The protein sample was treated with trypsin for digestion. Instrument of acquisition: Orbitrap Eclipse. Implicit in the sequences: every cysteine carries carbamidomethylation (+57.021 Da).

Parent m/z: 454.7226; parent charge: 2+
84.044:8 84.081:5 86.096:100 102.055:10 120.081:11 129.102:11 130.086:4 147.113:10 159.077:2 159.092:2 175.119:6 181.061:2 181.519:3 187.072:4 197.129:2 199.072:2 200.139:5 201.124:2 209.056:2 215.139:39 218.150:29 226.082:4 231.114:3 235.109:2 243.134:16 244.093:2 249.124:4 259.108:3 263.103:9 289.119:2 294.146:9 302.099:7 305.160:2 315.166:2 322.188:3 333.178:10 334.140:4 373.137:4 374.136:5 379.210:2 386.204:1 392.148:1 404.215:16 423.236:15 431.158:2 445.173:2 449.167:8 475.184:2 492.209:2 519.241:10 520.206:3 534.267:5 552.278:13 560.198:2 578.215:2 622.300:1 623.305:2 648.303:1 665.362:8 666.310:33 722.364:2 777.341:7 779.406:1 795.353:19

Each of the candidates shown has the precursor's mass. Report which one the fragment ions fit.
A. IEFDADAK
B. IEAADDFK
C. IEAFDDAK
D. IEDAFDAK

Final answer: A, IEFDADAK. Matching b and y ions: 8 for A, 4 for B, 6 for C and 6 for D.

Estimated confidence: near certain
What each peak is:
mz,ion
147.11,y1
218.15,y2
333.18,y3
404.22,y4
519.24,y5
666.31,y6
795.35,y7
243.13,b2
129.10,y1-H2O
130.09,y1-NH3
200.14,y2-H2O
201.12,y2-NH3
315.17,y3-H2O
386.20,y4-H2O
648.30,y6-H2O
777.34,y7-H2O
215.14,a2
159.08,int(DA-CO)
187.07,int(DA)
235.11,int(FD-CO)
263.10,int(FD)
302.10,int(DAD)
334.14,int(FDA)
373.14,int(DADA)
374.14,int(EFD-H2O)
392.15,int(EFD)
449.17,int(FDAD)
84.04,imm(E-H2O)
84.08,imm(K-NH3)
86.10,imm(L/I)
102.06,imm(E)
120.08,imm(F)